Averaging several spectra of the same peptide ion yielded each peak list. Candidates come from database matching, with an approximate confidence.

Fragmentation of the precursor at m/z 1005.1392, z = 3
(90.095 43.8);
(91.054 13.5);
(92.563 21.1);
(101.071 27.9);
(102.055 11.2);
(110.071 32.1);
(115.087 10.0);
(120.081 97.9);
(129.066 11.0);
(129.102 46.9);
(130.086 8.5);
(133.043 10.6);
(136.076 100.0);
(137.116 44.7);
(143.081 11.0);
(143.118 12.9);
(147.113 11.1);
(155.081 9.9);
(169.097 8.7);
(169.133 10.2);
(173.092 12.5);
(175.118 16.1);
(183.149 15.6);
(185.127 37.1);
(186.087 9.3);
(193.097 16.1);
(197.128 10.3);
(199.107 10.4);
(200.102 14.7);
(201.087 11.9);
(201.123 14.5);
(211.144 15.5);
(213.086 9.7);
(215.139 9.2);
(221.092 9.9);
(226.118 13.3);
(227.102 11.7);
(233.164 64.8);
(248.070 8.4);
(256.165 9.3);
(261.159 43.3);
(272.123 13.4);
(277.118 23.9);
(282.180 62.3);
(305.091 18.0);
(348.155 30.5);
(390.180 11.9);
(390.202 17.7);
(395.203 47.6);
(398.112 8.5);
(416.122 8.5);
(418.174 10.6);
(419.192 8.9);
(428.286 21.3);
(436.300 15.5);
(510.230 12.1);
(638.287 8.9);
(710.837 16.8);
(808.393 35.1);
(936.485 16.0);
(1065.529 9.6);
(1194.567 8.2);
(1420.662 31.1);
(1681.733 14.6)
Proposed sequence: LFEAAAQC[+57.0215]SGILAGCTPEEEKGLQDYGR
Estimated probability: 90%
Next best: none in contention
Modifications: carbamidomethylation on C8
Calculated mass: 3012.3957 Da
Share of listed intensity explained: 49%
Taxon: Escherichia coli
Order taken from the database: L1-F2, A4-A13, G14-T16, P17-E18, G22-L23, Y26-G27
Peak annotations: 101.071 Q immonium, 102.055 E immonium, 120.081 F immonium, 133.043 C(cam) immonium, 136.076 Y immonium, 175.118 y1, 233.164 a2, 261.159 b2, 272.123 int EAA, 305.091 int C[+57.0215]SG, 348.155 int FEA, 390.202 b3, 395.203 y3, 418.174 int C[+57.0215]SGI, 419.192 int FEAA, 510.230 y4, 638.287 y5, 710.837 y12^2, 808.393 y7, 936.485 y8, 1065.529 y9, 1194.567 y10, 1420.662 y12, 1681.733 y15

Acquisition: organism=Escherichia coli. Dissociation method: HCD.